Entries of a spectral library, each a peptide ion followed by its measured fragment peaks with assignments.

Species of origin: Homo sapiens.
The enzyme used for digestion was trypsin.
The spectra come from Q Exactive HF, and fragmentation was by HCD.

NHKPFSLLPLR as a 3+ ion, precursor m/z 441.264
120.081/0.11 imm F
129.102/0.07
130.086/0.03
131.118/0.02
136.076/0.43
147.112/0.05
158.092/0.03 y1-NH3
169.061/0.05
173.128/0.04
175.119/0.34 y1
183.149/0.02
185.165/0.04
193.131/0.06 y3++
199.181/0.04
201.123/0.04
211.144/0.02
215.139/0.02
217.134/0.03
233.164/0.03
235.083/0.03 b2-NH3
235.144/0.11
242.150/0.03
244.165/0.03
252.109/0.08 b2
257.162/0.03
263.140/0.03
288.203/0.03 y2
290.155/0.02
298.669/0.04
303.946/0.03
303.989/0.03
304.128/0.12
321.155/0.08
332.123/0.11
338.182/0.73
368.229/0.04 y3-NH3
380.203/0.03 b3
381.209/0.03
385.255/0.45 y3
389.721/0.03
390.215/0.04
398.726/0.06
403.197/0.24
412.723/0.02 b7++
413.305/0.03
423.234/0.02
431.191/0.11
434.238/0.02
451.266/1.00
498.341/0.14 y4
536.323/0.04
537.805/0.05
550.335/0.25
611.335/0.03
611.433/0.05
611.843/0.03
623.313/0.02
635.386/0.03
642.419/0.02
698.459/0.05 y6
713.395/0.04
807.414/0.02 b7-NH3
824.453/0.04
942.577/0.02 y8
Probability: 0.99